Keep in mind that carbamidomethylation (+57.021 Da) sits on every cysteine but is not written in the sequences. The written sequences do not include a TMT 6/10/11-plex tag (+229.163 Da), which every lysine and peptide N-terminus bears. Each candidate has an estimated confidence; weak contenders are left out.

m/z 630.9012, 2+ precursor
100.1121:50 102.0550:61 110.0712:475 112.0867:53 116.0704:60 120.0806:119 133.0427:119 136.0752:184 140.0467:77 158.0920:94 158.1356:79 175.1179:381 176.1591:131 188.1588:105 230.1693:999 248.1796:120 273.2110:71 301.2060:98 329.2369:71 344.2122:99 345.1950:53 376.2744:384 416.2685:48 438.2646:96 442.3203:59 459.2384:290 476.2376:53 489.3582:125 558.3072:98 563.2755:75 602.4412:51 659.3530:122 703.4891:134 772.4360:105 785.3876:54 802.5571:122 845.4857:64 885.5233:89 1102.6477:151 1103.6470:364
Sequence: NDVTLLK
Confidence: 0.99
Modifications: only the fixed ones
Share of listed intensity explained: 44%
From protein: Peptidase S1 domain-containing protein (NEMVEDRAFT_v1g26281, A7S377)
Location: 70-76
Order not shown by the fragments: none
Labelled peaks:
m/z 230.1693: whole tag
m/z 344.2122: b1
m/z 376.2744: y1
m/z 459.2384: b2
m/z 489.3582: y2
m/z 558.3072: b3
m/z 602.4412: y3
m/z 659.3530: b4
m/z 703.4891: y4
m/z 772.4360: b5
m/z 802.5571: y5
m/z 885.5233: b6

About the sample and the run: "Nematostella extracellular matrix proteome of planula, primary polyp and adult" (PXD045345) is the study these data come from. The sample was sourced from Nematostella vectensis. Sample details: material: decellularized mesoglea (extracellular matrix). The proteins were cleaved with trypsin. Run on Q Exactive.